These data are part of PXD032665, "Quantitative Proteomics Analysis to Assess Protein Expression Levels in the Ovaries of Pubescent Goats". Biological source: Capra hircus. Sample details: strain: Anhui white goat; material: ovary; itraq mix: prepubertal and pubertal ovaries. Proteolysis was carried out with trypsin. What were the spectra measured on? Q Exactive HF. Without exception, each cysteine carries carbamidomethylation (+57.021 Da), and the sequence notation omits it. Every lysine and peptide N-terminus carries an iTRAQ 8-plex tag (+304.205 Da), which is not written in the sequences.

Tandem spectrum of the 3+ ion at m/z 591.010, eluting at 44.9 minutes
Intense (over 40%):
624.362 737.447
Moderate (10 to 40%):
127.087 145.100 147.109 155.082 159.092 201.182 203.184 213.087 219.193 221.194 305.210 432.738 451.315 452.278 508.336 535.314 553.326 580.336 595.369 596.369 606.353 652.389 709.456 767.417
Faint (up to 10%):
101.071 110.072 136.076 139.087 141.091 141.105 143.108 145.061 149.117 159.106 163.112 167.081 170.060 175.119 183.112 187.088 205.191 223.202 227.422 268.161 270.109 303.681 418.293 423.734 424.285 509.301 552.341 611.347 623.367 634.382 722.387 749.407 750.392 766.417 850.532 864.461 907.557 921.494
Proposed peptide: FTAIIGPN[Deamidated]GSGK
ID confidence: secure, 99%
Close rivals: nothing close
Mods: deamidation on N8; Bonds covered: 11 of 11; Species: Capra hircus; Measured neutral mass: 1770.008 Da; Order not shown by the fragments: none
Fragment matches: 451.32 -> y1, 508.34 -> y2, 595.37 -> y3, 652.39 -> y4, 767.42 -> y5, 864.46 -> y6, 432.74 -> y6²⁺, 921.49 -> y7, 452.28 -> b1, 553.33 -> b2, 624.36 -> b3, 737.45 -> b4, 850.53 -> b5, 907.56 -> b6, 634.38 -> y4-H2O, 749.41 -> y5-H2O, 750.39 -> y5-NH3, 423.73 -> y6-H2O²⁺, 535.31 -> b2-H2O, 606.35 -> b3-H2O, 424.29 -> a1, 596.37 -> a3, 709.46 -> a4, 127.09 -> GP-CO internal, 145.06 -> GS internal, 155.08 -> GP internal, 213.09 -> PN[Deamidated] internal, 270.11 -> GPN[Deamidated] internal, 305.21 -> cleaved tag